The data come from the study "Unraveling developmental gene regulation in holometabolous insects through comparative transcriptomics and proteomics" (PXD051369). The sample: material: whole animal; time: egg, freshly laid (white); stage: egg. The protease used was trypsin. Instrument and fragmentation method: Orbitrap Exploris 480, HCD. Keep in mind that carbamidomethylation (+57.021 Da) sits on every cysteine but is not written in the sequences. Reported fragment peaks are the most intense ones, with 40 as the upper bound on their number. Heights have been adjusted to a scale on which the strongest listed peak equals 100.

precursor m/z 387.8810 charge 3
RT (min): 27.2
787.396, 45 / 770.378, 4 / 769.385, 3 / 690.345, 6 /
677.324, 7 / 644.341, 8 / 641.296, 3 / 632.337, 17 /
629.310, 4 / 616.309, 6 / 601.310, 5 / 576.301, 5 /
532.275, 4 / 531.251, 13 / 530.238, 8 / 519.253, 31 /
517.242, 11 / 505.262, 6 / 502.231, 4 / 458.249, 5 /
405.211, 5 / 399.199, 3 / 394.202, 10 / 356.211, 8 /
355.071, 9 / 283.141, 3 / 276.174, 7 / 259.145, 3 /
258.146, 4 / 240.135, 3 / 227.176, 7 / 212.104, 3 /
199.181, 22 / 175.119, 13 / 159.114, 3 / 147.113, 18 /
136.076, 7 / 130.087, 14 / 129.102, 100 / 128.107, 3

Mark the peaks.
147.113: y1, 505.262: y4, 576.301: y5, 690.345: y6, 787.396: y7, 394.202: y7(2+), 458.249: y8(2+), 129.102: y1-H2O, 130.087: y1-NH3, 258.146: y2-H2O, 769.385: y7-H2O, 283.141: int PNA

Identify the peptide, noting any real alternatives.
VFKPNATQEK, 99%

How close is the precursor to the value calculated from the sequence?
The calculated m/z is 387.8803, so the error is +1.9 ppm.

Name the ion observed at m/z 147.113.
The peak at m/z 147.113 is y1: the last residue (K), charge 1+.